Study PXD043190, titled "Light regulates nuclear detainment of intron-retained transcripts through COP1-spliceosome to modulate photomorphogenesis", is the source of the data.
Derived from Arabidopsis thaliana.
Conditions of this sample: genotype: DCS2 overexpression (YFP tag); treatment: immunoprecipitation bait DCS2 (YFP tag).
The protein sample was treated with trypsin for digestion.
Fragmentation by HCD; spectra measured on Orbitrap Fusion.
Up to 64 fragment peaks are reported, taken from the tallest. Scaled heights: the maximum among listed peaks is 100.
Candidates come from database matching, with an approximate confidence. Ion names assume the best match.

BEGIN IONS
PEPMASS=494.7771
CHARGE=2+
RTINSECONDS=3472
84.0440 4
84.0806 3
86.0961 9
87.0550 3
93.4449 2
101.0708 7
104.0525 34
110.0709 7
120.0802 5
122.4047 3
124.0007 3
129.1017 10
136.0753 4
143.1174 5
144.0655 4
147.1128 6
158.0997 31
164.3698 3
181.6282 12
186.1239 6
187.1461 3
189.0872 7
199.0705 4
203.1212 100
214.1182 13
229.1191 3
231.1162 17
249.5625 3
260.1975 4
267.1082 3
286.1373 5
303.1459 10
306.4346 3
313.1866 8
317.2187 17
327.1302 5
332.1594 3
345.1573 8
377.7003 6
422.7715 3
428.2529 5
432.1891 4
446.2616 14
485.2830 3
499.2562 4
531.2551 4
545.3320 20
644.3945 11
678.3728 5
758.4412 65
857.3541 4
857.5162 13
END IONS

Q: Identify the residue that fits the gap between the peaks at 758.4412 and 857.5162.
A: gap=99.0750; residue=valine (V); residue mass=99.0684

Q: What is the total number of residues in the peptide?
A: Length: 9 residues.

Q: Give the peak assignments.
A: 84.04 (E-H2O immonium) | 84.08 (K-NH3 immonium) | 86.10 (L/I immonium) | 87.06 (N immonium) | 104.05 (M immonium) | 129.10 (y_1-H2O) | 147.11 (y_1) | 186.12 (internal VN-CO) | 203.12 (a_2) | 214.12 (internal VN) | 229.12 (internal VE) | 231.12 (b_2) | 260.20 (y_2) | 286.14 (internal VEG) | 313.19 (internal VNV) | 317.22 (y_3) | 345.16 (b_3) | 428.25 (y_4-H2O) | 446.26 (y_4) | 545.33 (y_5) | 644.39 (y_6) | 758.44 (y_7) | 857.52 (y_8)

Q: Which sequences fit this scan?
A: MVNVVEGLK
ID confidence: 0.99

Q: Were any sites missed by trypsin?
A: The peptide contains none.